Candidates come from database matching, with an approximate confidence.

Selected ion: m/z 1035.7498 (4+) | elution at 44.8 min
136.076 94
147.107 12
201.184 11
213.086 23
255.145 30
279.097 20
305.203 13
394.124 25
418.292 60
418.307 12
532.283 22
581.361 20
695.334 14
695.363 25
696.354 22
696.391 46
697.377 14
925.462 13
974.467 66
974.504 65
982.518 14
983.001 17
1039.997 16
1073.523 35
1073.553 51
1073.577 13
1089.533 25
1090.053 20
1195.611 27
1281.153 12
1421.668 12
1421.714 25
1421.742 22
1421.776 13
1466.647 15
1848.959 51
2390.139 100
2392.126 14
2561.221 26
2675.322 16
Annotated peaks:
- y(4)+, 532.283
- y(5)+ +Y, 695.363
- y(13)+, 1421.714
- y(17)+, 1848.959
- y(19)++ +DN(+0.98), 1039.997
- y(20)++ +V, 1089.533
- y(22)+ +PD, 2390.139
- y(24)+ +GN, 2561.221
- b(1)+ +(+304.21)-I, 418.292
- b(2)+ +Y, 581.361
- b(3)+ +D, 696.391
- b(5)+ +YD, 974.467
- b(6)+ +V, 1073.553
- b(9)+ +YN(+0.98)D, 1466.647
- y(2)-NH3+, 255.145
- int PD, 213.086
- int YD, 279.097
- int DYD, 394.124
- Imm-Y, 136.076
Top candidate: (+304.21)-IYDYDVYN(+0.98)DLGNPDVDN(+0.98)SLARPVLGGSSEYPYPR
Estimated probability: 40%
Also possible: (+304.21)-IYDYDVYNDLGNPDVDN(+0.98)SLARPVLGGSSEYPYPR selected as M+1, 35%; (+304.21)-IYDYDVYNDLGN(+0.98)PDVDN(+0.98)SLARPVLGGSSEYPYPR, 5%

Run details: Sampled organism(s): Arachis hypogaea. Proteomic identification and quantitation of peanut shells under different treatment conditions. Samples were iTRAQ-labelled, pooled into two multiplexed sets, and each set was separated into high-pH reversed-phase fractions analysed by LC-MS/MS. Sample details: run type: fraction series; material: shell; extract: high-pH reversed-phase peptide fraction; itraq channels: mixed treatment conditions. Protein cleavage by trypsin. Acquired on TripleTOF 5600.